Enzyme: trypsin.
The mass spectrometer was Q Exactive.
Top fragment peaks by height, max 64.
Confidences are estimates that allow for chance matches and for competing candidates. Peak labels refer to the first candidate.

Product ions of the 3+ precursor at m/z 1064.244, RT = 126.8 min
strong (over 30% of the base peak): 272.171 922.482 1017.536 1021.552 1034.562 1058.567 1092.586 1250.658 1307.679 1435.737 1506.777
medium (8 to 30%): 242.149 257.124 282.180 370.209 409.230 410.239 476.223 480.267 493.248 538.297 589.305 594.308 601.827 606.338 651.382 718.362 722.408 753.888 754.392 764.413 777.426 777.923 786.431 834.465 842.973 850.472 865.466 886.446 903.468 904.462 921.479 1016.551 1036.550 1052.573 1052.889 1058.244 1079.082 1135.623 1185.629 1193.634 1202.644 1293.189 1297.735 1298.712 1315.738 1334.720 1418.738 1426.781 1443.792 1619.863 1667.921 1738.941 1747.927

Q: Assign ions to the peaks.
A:
242.149 LQ internal
257.124 b3
272.171 y2
282.180 LPA internal
370.209 LQQ internal
409.230 y3
410.239 PALQ internal
476.223 b5-NH3
480.267 y4
493.248 b5
538.297 PALQQ internal
589.305 b6-NH3
594.308 y5
601.827 b12(2+)
606.338 b6
651.382 PALQQL internal
718.362 y15(2+)
722.408 b14(2+)
753.888 y16(2+)
754.392 y16(2+) iso1
764.413 y7
777.426 b15-H2O(2+)
777.923 b15-NH3(2+)
786.431 b15(2+)
834.465 b16-NH3(2+)
842.973 b16(2+)
865.466 y8
903.468 b9-H2O
904.462 b9-NH3
921.479 b9
922.482 y9
1016.551 b10-H2O
1017.536 b10-NH3
1021.552 y10
1034.562 b10
1058.244 parent-H2O(3+)
1058.567 parent-NH3(3+)
1079.082 y22(2+)
1092.586 y11
1135.623 y23(2+)
1185.629 b12-NH3
1193.634 y12
1202.644 b12
1250.658 y13
1293.189 y26(2+)
1297.735 b13-H2O
1298.712 b13-NH3
1307.679 y14
1315.738 b13
1426.781 b14-NH3
1435.737 y15
1443.792 b14
1506.777 y16
1619.863 y17
1667.921 b16-NH3
1738.941 b17-NH3
1747.927 y18

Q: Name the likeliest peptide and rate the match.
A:
  QAGVHIESVLPALQQLAQGGTAVGTGINAHPR, probability 99%

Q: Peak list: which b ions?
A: b3, b5, b6, b9, b10, b12, b13, b14, b15 and b16.

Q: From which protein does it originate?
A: Fumarate hydratase class II 2 (fumC2, Q51404), residues 204 to 235.

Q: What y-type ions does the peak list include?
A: y2, y3, y4, y5, y7, y8, y9, y10, y11, y12, y13, y14, y15, y16, y17, y18, y22, y23 and y26.